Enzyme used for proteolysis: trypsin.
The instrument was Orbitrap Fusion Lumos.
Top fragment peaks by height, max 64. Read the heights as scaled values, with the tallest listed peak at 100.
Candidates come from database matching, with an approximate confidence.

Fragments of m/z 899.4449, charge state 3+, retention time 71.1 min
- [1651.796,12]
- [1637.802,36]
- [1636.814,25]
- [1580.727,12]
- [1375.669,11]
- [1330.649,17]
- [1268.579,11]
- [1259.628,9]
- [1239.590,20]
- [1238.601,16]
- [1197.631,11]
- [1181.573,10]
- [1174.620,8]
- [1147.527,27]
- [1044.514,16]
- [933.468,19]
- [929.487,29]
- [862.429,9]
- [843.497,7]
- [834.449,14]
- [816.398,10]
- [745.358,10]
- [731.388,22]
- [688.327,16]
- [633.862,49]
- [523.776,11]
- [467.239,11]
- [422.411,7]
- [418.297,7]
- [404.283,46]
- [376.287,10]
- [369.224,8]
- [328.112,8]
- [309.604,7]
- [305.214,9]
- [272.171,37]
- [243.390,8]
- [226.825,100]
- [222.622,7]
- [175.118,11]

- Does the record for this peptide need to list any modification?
  Yes. Modification entry: a TMTpro tag on the N-terminus.

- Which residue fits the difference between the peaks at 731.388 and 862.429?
  Delta = 131.041; match: methionine (M) (residue mass 131.040).

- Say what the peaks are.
  y1 +R 175.118
y2 +P 272.171
y7 816.398
y8 +I 929.487
y9 +D 1044.514
y10 +H 1181.573
y11 +G 1238.601
y12 +H 1375.669
y12^2 688.327
b1 +(tmtpro)-V 404.283
b4 +PDD 731.388
b5 +M 862.429
b6 +A 933.468
b9 +IAG 1174.620
a1 376.287
PDD internal 328.112
tag ion 305.214

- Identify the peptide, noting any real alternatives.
  (tmtpro)-VPDDMAIAGFHGHDIGQVMEPR
Conf.: confident, 99%
Not ruled out: none in contention

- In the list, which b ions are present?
  b1, b4, b5, b6 and b9.